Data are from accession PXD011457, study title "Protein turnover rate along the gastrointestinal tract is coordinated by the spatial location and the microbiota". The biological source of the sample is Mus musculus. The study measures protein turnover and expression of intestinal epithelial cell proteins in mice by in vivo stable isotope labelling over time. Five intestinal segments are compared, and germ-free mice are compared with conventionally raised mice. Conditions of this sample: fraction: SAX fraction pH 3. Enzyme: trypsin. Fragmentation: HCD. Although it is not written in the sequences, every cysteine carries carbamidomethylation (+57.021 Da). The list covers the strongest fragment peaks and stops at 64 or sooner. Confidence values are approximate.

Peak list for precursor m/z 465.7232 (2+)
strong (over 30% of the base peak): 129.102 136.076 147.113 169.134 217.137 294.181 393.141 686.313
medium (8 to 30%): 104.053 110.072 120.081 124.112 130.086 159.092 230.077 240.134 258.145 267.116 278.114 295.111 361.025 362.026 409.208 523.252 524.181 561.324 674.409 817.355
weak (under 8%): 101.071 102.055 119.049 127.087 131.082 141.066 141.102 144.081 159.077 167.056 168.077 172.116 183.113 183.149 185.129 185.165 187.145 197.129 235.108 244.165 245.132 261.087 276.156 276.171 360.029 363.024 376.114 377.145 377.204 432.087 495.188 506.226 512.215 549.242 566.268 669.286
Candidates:
- IMYNDFK, very high, 99%
Modified residues: none | Precursor error: +0.2 ppm | Intensity explained: 62% | Cleavages seen: 6 of 6 | From protein: GTP-binding protein 10 (Gtpbp10, Q8K013) | Position in protein: 190-196 | Organism: Mus musculus | Order not fixed by the main ion series: none
Annotated peaks:
y2 294.181
a2 217.137
y1-H2O 129.102
immonium Y 136.076
y1 147.113
int(YND) 393.141
y5 686.313
immonium F 120.081
y6 817.355
y1-NH3 130.086
y4 523.252
int(YN) 278.114
int(MY-CO) 267.116
y3 409.208
int(MYND) 524.181
immonium M 104.053
int(ND) 230.077
int(MY) 295.111
y4-NH3 506.226
int(NDF) 377.145
b2 245.132
y2-H2O 276.171
y5-NH3 669.286
Probable second peptide in the scan: GTVLALTEK/2 at m/z 466.28, with b2 159.077, b3 258.145, y2 276.156, y3 377.204, y5 561.324, y6 674.409